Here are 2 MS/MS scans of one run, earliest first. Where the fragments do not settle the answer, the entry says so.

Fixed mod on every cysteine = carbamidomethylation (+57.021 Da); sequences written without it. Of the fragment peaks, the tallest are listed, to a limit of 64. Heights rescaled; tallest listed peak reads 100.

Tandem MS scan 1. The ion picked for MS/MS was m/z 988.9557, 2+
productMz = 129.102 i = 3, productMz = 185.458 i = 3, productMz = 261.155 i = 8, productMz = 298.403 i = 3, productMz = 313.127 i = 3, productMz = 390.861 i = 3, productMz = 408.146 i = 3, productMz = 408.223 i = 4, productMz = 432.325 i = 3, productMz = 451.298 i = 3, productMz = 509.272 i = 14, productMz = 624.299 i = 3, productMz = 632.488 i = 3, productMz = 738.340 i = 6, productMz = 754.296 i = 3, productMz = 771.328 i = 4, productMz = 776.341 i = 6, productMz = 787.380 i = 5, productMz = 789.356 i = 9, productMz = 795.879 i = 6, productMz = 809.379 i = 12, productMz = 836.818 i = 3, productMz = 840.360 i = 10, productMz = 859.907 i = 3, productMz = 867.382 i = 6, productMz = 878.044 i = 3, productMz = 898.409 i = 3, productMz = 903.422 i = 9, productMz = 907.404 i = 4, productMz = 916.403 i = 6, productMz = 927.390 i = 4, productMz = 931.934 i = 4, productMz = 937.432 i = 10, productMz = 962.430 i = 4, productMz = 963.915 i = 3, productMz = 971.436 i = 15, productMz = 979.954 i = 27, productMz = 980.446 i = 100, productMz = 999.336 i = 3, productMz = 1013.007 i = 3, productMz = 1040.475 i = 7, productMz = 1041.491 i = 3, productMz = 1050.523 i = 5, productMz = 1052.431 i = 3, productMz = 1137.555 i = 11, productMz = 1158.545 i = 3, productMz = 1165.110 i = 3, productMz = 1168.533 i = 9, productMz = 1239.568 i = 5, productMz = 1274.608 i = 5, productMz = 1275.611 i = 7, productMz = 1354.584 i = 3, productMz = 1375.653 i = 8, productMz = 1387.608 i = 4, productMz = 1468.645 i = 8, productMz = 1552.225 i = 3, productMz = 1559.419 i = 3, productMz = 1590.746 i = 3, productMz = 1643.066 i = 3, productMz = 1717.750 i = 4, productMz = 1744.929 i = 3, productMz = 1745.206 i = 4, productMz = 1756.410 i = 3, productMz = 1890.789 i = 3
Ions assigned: y1-H2O = 129.102; y2 = 261.155; y3 = 408.223; y4 = 509.272; y5 = 624.299; y6 = 738.340; b15-H2O(2+) = 776.341; y14(2+) = 795.879; y7 = 809.379; b8 = 840.360; y15(2+) = 859.907; y16(2+) = 903.422; b9 = 927.390; y17(2+) = 931.934; y8 = 937.432; p-H2O(2+) = 979.954; p-NH3(2+) = 980.446; b10 = 1040.475; y9 = 1050.523; y10 = 1137.555; b11 = 1168.533; b12 = 1239.568; y11 = 1274.608; y11 13C = 1275.611; y12 = 1375.653; b14 = 1468.645; y14 = 1590.746
Hits: {"NGSQSQTHSLQANDTFNK": 0.99}
Modified residues: none
Backbone bonds with an ion: 15 of 17

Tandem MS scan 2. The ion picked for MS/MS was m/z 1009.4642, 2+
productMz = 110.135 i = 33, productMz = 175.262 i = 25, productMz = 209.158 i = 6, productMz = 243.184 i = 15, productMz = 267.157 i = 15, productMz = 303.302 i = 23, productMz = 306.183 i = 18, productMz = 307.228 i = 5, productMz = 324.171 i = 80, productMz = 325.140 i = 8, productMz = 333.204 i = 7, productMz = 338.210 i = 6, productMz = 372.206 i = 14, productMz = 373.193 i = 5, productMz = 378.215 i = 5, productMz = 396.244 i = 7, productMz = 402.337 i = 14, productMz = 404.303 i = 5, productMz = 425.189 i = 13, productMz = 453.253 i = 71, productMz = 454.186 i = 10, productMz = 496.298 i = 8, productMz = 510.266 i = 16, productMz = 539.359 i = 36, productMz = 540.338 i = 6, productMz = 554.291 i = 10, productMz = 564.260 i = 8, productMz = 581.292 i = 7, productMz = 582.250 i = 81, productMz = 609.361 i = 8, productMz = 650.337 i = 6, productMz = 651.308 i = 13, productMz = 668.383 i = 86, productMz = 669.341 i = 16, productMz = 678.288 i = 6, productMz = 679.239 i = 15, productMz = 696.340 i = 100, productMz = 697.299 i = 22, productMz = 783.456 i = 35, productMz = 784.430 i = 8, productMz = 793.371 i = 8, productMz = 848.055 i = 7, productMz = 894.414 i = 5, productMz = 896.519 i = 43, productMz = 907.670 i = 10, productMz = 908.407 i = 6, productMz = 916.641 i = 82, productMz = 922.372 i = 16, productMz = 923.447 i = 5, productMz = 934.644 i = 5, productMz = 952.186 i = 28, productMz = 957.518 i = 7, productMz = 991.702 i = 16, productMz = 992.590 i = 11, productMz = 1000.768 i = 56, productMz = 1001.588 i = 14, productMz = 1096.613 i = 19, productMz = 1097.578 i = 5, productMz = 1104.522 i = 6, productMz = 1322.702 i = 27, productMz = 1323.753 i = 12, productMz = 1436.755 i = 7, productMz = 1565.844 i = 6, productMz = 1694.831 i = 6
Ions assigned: y5-H2O = 650.337; b6-NH3 = 679.239; b8 = 922.372; y14 = 1694.831
Hits: {"DAHEENPESILDEHVQR": 0.60, "something else": 0.40}

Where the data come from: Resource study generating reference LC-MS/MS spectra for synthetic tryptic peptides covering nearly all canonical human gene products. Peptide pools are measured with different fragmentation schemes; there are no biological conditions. Sample conditions: run type: standard. Dissociation method: HCD. The peptides are synthetic standards.